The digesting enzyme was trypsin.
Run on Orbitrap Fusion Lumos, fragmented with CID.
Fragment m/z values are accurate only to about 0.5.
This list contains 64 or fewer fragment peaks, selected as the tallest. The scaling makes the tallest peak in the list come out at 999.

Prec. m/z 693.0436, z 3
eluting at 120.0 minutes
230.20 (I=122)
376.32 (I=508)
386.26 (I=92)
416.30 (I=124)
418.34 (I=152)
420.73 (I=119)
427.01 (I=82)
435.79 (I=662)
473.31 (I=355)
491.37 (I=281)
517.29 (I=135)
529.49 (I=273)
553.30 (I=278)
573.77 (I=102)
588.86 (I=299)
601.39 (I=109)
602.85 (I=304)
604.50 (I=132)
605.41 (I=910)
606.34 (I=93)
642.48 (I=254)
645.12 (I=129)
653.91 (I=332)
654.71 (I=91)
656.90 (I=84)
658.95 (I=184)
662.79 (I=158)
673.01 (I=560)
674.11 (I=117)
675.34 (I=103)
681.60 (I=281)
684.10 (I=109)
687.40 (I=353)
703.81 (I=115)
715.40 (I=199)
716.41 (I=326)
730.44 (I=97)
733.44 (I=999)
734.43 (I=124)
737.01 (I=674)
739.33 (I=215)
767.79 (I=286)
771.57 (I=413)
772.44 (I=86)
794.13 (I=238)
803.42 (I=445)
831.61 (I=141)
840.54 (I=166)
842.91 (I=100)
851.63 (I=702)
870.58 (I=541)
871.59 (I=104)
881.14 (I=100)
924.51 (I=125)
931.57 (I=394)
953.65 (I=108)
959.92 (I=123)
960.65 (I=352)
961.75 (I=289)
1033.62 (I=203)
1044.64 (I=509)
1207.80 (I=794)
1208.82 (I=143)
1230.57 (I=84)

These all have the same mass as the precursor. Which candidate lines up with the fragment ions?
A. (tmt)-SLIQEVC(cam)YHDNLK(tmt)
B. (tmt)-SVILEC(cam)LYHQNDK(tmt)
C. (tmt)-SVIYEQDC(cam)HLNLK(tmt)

B.

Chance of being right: 0.99
Identified fragments:
  376.32 y1
  491.37 y2
  605.41 y3
  733.44 y4
  870.58 y5
  435.79 y5++
  1033.62 y6
  573.77 y7++
  653.91 y8++
  831.61 y11++
  881.14 y12++
  416.30 b2
  529.49 b3
  642.48 b4
  771.57 b5
  931.57 b6
  1044.64 b7
  1207.80 b8
  604.50 b8++
  673.01 b9++
  737.01 b10++
  794.13 b11++
  851.63 b12++
  715.40 y4-H2O
  716.41 y4-NH3
  517.29 y6++ or y10+++
  687.40 parent-H2O+++
  606.34 y3 13C
  734.43 y4 13C
  772.44 b5 13C
  871.59 y5 13C
  1208.82 b8 13C